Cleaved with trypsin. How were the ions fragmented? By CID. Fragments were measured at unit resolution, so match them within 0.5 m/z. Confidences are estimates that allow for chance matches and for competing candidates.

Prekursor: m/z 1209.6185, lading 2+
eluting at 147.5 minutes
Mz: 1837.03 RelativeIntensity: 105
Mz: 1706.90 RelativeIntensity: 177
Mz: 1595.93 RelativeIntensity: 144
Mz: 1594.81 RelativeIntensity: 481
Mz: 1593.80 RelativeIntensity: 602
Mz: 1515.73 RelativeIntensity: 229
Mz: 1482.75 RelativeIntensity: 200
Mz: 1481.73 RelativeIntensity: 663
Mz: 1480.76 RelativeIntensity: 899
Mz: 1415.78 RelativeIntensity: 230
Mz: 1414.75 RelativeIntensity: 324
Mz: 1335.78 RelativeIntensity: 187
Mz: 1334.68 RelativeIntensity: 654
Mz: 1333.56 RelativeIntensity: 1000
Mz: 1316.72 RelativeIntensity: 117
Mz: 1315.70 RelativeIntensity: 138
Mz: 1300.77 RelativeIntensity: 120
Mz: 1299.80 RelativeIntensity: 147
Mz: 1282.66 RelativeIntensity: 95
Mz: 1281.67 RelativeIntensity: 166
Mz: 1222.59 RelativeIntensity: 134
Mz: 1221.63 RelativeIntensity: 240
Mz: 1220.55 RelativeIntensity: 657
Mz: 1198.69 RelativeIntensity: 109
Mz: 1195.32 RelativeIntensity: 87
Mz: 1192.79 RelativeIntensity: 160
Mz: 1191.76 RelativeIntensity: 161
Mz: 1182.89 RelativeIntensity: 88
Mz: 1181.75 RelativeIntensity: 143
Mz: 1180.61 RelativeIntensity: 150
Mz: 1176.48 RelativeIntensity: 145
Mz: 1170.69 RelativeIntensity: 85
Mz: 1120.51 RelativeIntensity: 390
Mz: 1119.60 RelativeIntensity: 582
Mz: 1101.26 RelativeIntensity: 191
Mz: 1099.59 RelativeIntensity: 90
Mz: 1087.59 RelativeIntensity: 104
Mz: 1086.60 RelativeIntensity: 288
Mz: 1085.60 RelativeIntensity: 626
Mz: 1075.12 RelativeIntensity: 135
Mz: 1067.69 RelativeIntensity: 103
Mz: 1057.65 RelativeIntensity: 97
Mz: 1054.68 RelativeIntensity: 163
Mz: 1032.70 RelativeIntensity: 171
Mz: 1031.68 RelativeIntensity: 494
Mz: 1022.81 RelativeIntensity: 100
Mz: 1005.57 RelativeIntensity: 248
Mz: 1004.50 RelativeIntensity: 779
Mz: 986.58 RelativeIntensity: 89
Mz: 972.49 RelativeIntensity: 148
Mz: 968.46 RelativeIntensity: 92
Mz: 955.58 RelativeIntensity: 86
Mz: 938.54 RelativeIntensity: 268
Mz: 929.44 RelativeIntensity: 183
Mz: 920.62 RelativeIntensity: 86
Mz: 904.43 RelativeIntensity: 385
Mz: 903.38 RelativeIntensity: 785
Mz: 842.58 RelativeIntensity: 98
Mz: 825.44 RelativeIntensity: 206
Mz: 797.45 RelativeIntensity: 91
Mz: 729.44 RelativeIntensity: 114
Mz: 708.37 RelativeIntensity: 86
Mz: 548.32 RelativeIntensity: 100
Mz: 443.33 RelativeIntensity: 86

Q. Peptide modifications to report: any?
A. The answer is no.

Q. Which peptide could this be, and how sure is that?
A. IGVSPEEILFLTDTPEEATAASK
Reliability: secure

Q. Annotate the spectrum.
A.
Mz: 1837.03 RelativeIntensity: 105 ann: ?
Mz: 1706.90 RelativeIntensity: 177 ann: y16
Mz: 1595.93 RelativeIntensity: 144 ann: ?
Mz: 1594.81 RelativeIntensity: 481 ann: y15 isotope
Mz: 1593.80 RelativeIntensity: 602 ann: y15
Mz: 1515.73 RelativeIntensity: 229 ann: b14
Mz: 1482.75 RelativeIntensity: 200 ann: ?
Mz: 1481.73 RelativeIntensity: 663 ann: y14 isotope
Mz: 1480.76 RelativeIntensity: 899 ann: y14
Mz: 1415.78 RelativeIntensity: 230 ann: b13 isotope
Mz: 1414.75 RelativeIntensity: 324 ann: b13
Mz: 1335.78 RelativeIntensity: 187 ann: ?
Mz: 1334.68 RelativeIntensity: 654 ann: y13 isotope
Mz: 1333.56 RelativeIntensity: 1000 ann: y13
Mz: 1316.72 RelativeIntensity: 117 ann: ?
Mz: 1315.70 RelativeIntensity: 138 ann: ?
Mz: 1300.77 RelativeIntensity: 120 ann: b12 isotope
Mz: 1299.80 RelativeIntensity: 147 ann: b12
Mz: 1282.66 RelativeIntensity: 95 ann: b12-H2O isotope
Mz: 1281.67 RelativeIntensity: 166 ann: b12-H2O
Mz: 1222.59 RelativeIntensity: 134 ann: ?
Mz: 1221.63 RelativeIntensity: 240 ann: y12 isotope
Mz: 1220.55 RelativeIntensity: 657 ann: y12
Mz: 1198.69 RelativeIntensity: 109 ann: b11
Mz: 1195.32 RelativeIntensity: 87 ann: ?
Mz: 1192.79 RelativeIntensity: 160 ann: ?
Mz: 1191.76 RelativeIntensity: 161 ann: ?
Mz: 1182.89 RelativeIntensity: 88 ann: ?
Mz: 1181.75 RelativeIntensity: 143 ann: ?
Mz: 1180.61 RelativeIntensity: 150 ann: b11-H2O
Mz: 1176.48 RelativeIntensity: 145 ann: ?
Mz: 1170.69 RelativeIntensity: 85 ann: a11
Mz: 1120.51 RelativeIntensity: 390 ann: y11 isotope
Mz: 1119.60 RelativeIntensity: 582 ann: y11
Mz: 1101.26 RelativeIntensity: 191 ann: ?
Mz: 1099.59 RelativeIntensity: 90 ann: ?
Mz: 1087.59 RelativeIntensity: 104 ann: ?
Mz: 1086.60 RelativeIntensity: 288 ann: b10 isotope
Mz: 1085.60 RelativeIntensity: 626 ann: b10
Mz: 1075.12 RelativeIntensity: 135 ann: y20++
Mz: 1067.69 RelativeIntensity: 103 ann: b10-H2O
Mz: 1057.65 RelativeIntensity: 97 ann: a10
Mz: 1054.68 RelativeIntensity: 163 ann: ?
Mz: 1032.70 RelativeIntensity: 171 ann: ?
Mz: 1031.68 RelativeIntensity: 494 ann: y19++
Mz: 1022.81 RelativeIntensity: 100 ann: ?
Mz: 1005.57 RelativeIntensity: 248 ann: y10 isotope
Mz: 1004.50 RelativeIntensity: 779 ann: y10
Mz: 986.58 RelativeIntensity: 89 ann: y10-H2O
Mz: 972.49 RelativeIntensity: 148 ann: ?
Mz: 968.46 RelativeIntensity: 92 ann: ?
Mz: 955.58 RelativeIntensity: 86 ann: ?
Mz: 938.54 RelativeIntensity: 268 ann: b9
Mz: 929.44 RelativeIntensity: 183 ann: ?
Mz: 920.62 RelativeIntensity: 86 ann: b9-H2O
Mz: 904.43 RelativeIntensity: 385 ann: y9 isotope
Mz: 903.38 RelativeIntensity: 785 ann: y9
Mz: 842.58 RelativeIntensity: 98 ann: ?
Mz: 825.44 RelativeIntensity: 206 ann: b8
Mz: 797.45 RelativeIntensity: 91 ann: a8 or y15++
Mz: 729.44 RelativeIntensity: 114 ann: ?
Mz: 708.37 RelativeIntensity: 86 ann: ?
Mz: 548.32 RelativeIntensity: 100 ann: y6
Mz: 443.33 RelativeIntensity: 86 ann: ?

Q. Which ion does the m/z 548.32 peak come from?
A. The annotation at m/z 548.32 is y6, which stands for the last 6 residues (ATAASK), charge 1+.

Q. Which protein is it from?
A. Enolase-phosphatase E1 (CGI_10004564, K1PQI4), residues 207 to 229 (other genes whose proteins hold it: 2).

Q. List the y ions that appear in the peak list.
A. y6, y9, y10, y11, y12, y13, y14, y15, y16, y19 and y20.

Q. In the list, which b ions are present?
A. b8, b9, b10, b11, b12, b13 and b14.